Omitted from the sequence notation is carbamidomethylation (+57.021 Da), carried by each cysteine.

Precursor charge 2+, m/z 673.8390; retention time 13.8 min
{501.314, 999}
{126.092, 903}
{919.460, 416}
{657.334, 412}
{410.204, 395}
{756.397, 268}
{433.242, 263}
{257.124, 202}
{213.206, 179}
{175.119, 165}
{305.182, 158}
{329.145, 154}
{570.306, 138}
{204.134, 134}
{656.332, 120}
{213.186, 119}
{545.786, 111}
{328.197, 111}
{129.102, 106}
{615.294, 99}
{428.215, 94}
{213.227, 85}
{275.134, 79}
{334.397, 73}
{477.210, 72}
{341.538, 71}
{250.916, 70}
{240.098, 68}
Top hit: EGAK[+42.0106]YVSHGATGK, firm
Modifications: acetylation on K4; Monoisotopic mass: 1345.6626 Da; Intensity explained: 55%; Cleavages seen: 7 of 12; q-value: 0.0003; Taxon: Homo sapiens; Order taken from the database: E1-K4, G9-A10, G12-K13
Peak annotations: 126.092 immonium K(ac)-NH3; 129.102 y1-H2O; 204.134 y2; 240.098 b3-H2O; 305.182 y3; 410.204 b4-H2O; 428.215 b4; 433.242 y5; 570.306 y6; 657.334 y7; 756.397 y8; 919.460 y9

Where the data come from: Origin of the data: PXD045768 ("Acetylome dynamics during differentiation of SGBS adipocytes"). Sample from Homo sapiens. Sample conditions: strain: SGBS; material: differentiating adipocytes (cells); treatment: adipogenic differentiation; extract: acetyl-lysine immunoaffinity enriched peptides. enzyme=trypsin. Data were collected on Q Exactive HF.